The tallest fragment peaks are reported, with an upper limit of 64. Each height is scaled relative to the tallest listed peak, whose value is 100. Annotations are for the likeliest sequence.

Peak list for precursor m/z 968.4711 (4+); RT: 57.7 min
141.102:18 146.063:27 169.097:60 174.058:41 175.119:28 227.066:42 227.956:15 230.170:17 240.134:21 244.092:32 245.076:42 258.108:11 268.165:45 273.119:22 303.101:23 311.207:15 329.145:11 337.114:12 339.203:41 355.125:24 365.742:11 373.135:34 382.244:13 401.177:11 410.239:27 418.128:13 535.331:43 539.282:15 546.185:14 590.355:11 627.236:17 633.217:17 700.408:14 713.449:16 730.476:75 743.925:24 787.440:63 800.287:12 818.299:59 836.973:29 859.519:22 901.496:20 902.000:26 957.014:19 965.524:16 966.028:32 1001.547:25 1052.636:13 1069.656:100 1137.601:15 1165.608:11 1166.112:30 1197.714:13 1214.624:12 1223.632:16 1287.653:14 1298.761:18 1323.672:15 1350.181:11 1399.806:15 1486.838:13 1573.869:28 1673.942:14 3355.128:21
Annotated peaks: internal-AP-CO 141.102; a1 146.063; internal-AP 169.097; b1 174.058; y1 175.119; internal-ED-H2O 227.066; cleaved tag 230.170; internal-AAP 240.134; internal-DQ 244.092; internal-ED 245.076; internal-QE 258.108; internal-PAV 268.165; internal-SNA 273.119; b2 303.101; internal-AQE 329.145; internal-QPI 339.203; internal-EDQ-H2O 355.125; y4^2+ 365.742; internal-EDQ 373.135; internal-QSNA 401.177; internal-PAVAA 410.239; b3 418.128; y7^2+ 535.331; internal-PAVAAE 539.282; b4 546.185; y8-H2O^2+ 590.355; b5 633.217; y10^2+ 700.408; y4-NH3 713.449; y4 730.476; y11^2+ 743.925; y12^2+ 787.440; b7-H2O 800.287; b7 818.299; y13^2+ 836.973; y5 859.519; y14^2+ 901.496; y14^2+ M+1 902.000; y15-NH3^2+ 957.014; y15^2+ 965.524; y15^2+ M+1 966.028; y7-NH3 1052.636; y7 1069.656; y20^2+ 1165.608; y20^2+ M+1 1166.112; y8 1197.714; y9 1298.761; y10 1399.806; y11 1486.838; y12 1573.869
Sequences that fit:
  [Acetyl]-MEDQSNAAPAVAAENGGNTAQEVSSTTQPIEPTK[TMT6plex]R	0.99
Chemical formula: C156[13C]4H261N46[15N]O62S; Calculated mass: 3869.8540 Da; Intensity explained: 86%; Backbone bonds with an ion: 19 of 34; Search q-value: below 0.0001; Protein match: LD30155p (lost, Q9VN21); Position in protein: 1-35; Taxon: Drosophila melanogaster

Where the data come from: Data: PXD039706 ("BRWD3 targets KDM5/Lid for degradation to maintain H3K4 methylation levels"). The sample under study is from Drosophila melanogaster. Sample conditions: material: embryos; time: 18-24 h after egg laying; extract: anti-HA immunoprecipitation; mixed conditions: BRWD3-HA IP and Oregon-R control IP, 3 replicates each. Proteins were subjected to digestion with trypsin. The measurements used Orbitrap Fusion as the mass spectrometer and HCD for fragmentation.